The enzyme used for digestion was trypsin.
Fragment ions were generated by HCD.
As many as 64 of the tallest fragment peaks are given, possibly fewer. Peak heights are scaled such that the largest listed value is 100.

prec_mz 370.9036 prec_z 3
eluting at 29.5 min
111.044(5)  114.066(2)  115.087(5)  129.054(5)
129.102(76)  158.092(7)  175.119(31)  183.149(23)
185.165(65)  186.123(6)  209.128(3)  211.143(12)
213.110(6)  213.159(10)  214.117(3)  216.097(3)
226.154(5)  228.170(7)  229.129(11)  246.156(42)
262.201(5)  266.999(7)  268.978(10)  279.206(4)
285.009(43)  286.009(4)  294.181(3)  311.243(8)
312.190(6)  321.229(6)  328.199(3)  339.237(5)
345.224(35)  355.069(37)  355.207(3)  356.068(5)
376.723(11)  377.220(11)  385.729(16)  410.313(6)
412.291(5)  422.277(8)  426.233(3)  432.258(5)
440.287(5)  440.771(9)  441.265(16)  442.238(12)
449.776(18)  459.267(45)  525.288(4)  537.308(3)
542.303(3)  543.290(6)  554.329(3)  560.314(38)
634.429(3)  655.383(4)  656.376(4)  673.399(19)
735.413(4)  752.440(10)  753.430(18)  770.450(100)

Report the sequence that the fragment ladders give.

The precursor has m/z 370.9036 and charge 3+, which gives a neutral mass of 1109.689 Da.

y ions: C-terminus first, starting mass water plus a proton (19.018):
y1 175.119: +156.101 = R
y2 246.156: +71.037 = A
y3 345.224: +99.068 = V
y4 459.267: +114.043 = N
y5 560.314: +101.047 = T
y6 673.399: +113.085 = L/I
y7 770.450: +97.051 = P
From the end of the y ladder to the whole peptide (MH+): 340.25 = an unresolved gap

Putting the steps together: (340.25 Da)PLTNVAR. This is not a full sequence. L = Leu or Ile.

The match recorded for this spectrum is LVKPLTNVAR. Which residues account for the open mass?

LVK accounts for the 340.25 gap (calc. 340.247).
Peptide mass: 1109.692 Da (calculated).

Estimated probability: 99%
Peak annotations:
mz,ion
158.09,y1-NH3
175.12,y1
185.17,a2
186.12,int. NV-CO
211.14,b4-NH3^2
213.16,b2
214.12,int. NV
216.10,int. TN
226.15,int. KP
228.17,int. VK
229.13,y2-NH3
246.16,y2
294.18,int. PLT-H2O
312.19,int. PLT
328.20,y3-NH3
339.24,int. KPL
345.22,y3
376.72,y7-H2O^2
377.22,y7-NH3^2
385.73,y7^2
426.23,int. PLTN
440.29,int. KPLT
440.77,y8-H2O^2
441.27,y8-NH3^2
442.24,y4-NH3
449.78,y8^2
459.27,y4
542.30,y5-H2O
543.29,y5-NH3
560.31,y5
634.43,b6-H2O
655.38,y6-H2O
656.38,y6-NH3
673.40,y6
752.44,y7-H2O
753.43,y7-NH3
770.45,y7